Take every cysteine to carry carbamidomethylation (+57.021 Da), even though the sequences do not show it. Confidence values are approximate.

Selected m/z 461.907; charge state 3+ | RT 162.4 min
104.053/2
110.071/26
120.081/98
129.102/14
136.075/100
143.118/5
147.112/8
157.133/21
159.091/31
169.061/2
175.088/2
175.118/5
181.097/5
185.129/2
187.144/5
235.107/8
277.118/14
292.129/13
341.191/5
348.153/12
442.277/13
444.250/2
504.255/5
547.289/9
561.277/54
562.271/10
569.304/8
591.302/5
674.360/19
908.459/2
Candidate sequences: {"ALYQAYLGGNWK": "very high, 99%"}
Modified residues: none
Molecular formula: C66H94N16O17
Theoretical neutral mass: 1382.6983 Da
Explained intensity: 57%
Measured neutral mass: 1382.699 Da
Marked peaks:
104.053/2 <?>
110.071/26 <?>
120.081/98 <?>
129.102/14 <y1-H2O>
136.075/100 <Imm-Y>
143.118/5 <?>
147.112/8 <y1>
157.133/21 <a2>
159.091/31 <Imm-W>
169.061/2 <?>
175.088/2 <?>
175.118/5 <?>
181.097/5 <?>
185.129/2 <b2>
187.144/5 <?>
235.107/8 <internal-AY>
277.118/14 <?>
292.129/13 <internal-YQ>
341.191/5 <?>
348.153/12 <?>
442.277/13 <?>
444.250/2 <?>
504.255/5 <y4>
547.289/9 <b5>
561.277/54 <y5>
562.271/10 <?>
569.304/8 <?>
591.302/5 <?>
674.360/19 <y6>
908.459/2 <y8>

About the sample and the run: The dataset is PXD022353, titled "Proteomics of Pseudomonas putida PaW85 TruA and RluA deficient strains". The sample was taken from Pseudomonas putida KT2440. Conditions of this sample: strain: PaW85 (KT2440 isogenic); material: whole cells; genotype: rluA deletion; medium: M9 glucose + casamino acids; time: mid-log phase. Proteins were cut into peptides with trypsin. Spectra were acquired on LTQ Orbitrap XL.